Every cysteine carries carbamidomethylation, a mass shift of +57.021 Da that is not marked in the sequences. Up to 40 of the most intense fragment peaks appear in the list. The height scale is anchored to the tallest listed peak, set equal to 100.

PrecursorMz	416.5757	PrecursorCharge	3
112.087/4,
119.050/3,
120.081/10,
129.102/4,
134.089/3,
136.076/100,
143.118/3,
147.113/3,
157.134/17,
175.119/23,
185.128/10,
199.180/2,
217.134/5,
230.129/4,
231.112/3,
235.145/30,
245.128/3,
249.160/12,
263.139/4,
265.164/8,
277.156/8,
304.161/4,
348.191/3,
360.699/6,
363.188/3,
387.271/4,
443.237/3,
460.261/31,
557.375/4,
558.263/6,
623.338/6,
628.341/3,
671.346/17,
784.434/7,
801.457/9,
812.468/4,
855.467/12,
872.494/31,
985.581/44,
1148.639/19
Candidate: VYLAILDRER - 99%
PTMs: none; Elemental formula: C56H94N16O16; Error: +1.5 ppm; Matched intensity: 84%; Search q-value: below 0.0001; Precursor neutral mass: 1246.705 Da; Residues the ladder does not order: I5-D7
Interpreted peaks: {"112.087": "R-NH3 immonium", "136.076": "Y immonium", "157.134": "internal LA-CO", "175.119": "y1", "185.128": "internal LA", "235.145": "a2", "245.128": "b2-H2O", "249.160": "internal YL-CO", "263.139": "b2", "277.156": "internal YL", "304.161": "y2", "348.191": "internal YLA", "443.237": "y3-NH3", "460.261": "y3", "558.263": "y4-NH3", "671.346": "y5-NH3", "784.434": "y6-NH3", "801.457": "y6", "855.467": "y7-NH3", "872.494": "y7", "985.581": "y8", "1148.639": "y9"}

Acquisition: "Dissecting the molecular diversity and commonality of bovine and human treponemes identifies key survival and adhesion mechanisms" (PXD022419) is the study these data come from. The sample: material: cell pellet. Peptides were generated by digestion with trypsin. Instrument for these spectra: Q Exactive.